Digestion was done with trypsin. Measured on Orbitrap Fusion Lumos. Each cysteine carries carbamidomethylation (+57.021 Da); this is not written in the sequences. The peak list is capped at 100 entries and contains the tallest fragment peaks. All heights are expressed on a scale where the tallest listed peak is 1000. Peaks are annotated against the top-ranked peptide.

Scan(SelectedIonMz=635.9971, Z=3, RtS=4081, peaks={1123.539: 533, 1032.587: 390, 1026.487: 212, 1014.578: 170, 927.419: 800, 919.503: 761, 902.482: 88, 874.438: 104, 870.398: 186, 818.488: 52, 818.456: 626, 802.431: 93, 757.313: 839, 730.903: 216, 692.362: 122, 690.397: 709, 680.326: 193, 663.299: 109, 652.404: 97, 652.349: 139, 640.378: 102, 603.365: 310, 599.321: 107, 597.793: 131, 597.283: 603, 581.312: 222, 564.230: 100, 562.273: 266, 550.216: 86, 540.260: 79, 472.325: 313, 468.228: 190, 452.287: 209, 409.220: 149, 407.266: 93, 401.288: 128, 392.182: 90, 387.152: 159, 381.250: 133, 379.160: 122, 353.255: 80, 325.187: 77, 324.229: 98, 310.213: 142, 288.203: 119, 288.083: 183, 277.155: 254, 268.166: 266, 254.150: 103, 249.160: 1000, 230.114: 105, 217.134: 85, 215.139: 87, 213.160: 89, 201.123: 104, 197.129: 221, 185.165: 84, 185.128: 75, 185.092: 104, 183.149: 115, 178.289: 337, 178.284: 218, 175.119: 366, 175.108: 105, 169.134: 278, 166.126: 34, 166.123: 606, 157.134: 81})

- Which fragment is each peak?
  175.119 y_1 +R, 409.220 y_3 +YA, 540.260 y_4 +M, 597.283 y_5 +G, 757.313 y_6 +C, 379.160 y_6++, 870.398 y_7 +L, 927.419 y_8 +G, 1026.487 y_9 +V, 1123.539 y_10 +P, 562.273 y_10++, 597.793 y_11++ +A, 201.123 b_2 +LS, 599.321 b_6, 581.312 b_6-H2O, 254.150 internal-PVG, 268.166 internal-PVA, 325.187 internal-APVG, 381.250 internal-PVAL, 452.287 internal-PVALA

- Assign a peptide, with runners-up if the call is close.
  LSMPVALAPVGLCGMYAR
Confidence: 99%
Could also be: n/a

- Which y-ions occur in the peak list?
  y1, y3, y4, y5, y6, y7, y8, y9, y10 and y11.

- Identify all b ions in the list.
  b2 and b6.